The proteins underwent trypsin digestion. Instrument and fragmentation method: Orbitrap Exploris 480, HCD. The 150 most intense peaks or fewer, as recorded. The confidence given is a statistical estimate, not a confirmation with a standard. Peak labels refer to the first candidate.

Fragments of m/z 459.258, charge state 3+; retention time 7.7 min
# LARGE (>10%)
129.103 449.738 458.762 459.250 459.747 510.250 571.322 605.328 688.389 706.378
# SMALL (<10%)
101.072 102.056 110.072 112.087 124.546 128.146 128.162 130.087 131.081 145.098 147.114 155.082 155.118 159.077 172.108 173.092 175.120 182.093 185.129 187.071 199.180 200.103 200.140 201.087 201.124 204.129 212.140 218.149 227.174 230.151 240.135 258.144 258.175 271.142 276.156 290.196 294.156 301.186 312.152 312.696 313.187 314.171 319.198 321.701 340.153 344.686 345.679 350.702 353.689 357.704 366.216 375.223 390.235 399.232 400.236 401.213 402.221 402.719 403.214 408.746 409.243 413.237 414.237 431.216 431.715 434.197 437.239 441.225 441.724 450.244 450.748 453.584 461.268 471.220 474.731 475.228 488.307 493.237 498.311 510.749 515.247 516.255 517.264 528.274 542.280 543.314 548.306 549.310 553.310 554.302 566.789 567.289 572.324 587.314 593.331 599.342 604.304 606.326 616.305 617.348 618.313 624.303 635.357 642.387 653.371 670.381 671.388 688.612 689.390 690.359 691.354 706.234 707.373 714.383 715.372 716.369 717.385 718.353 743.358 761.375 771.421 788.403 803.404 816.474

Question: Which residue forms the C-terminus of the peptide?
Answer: K (lysine).

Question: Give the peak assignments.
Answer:
ion	m/z
y1 +K	147.114
y2 +A	218.149
y3 +T	319.198
y4 +A	390.235
y5 +A	461.268
y6 +S	548.306
y7 +G	605.328
y8 +T	706.378
y8(2+)	353.689
b2 +AT	173.092
b3 +K	301.186
b6 +VNG	571.322
b7 +V	670.381
b8 +T	771.421
y1-H2O	129.103
y1-NH3	130.087
y2-H2O	200.140
y2-NH3	201.124
y7-H2O	587.314
y7-H2O(2+)	294.156
y8-H2O(2+)	344.686
y9-NH3	788.403
y13-H2O(2+)	593.331
b2-H2O	155.082
b6-H2O	553.310
b6-NH3	554.302
b7-NH3	653.371
b10-NH3(2+)	449.738
a2	145.098
precursor-NH3(3+)	453.584
int GVT-H2O	240.135
int GVT	258.144
int VNG	271.142
b10-NH3(2+) 13C	450.244
b10-NH3(2+) 13C2	450.748
y6 13C	549.310
b6 13C	572.324
y7 13C	606.326
b7 13C	671.388

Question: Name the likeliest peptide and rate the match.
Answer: ATKVNGVTGSAATAK
Certainty: 99%

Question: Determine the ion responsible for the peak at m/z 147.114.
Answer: m/z 147.114 is assigned as y1, that is, the last residue (K), charge 1+.

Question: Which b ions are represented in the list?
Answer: b2, b3, b6, b7 and b8.

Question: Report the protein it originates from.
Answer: Phosphate-binding protein (pstS, Q728X5, Nitratidesulfovibrio vulgaris), residues 209 to 223.

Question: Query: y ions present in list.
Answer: y1, y2, y3, y4, y5, y6, y7 and y8.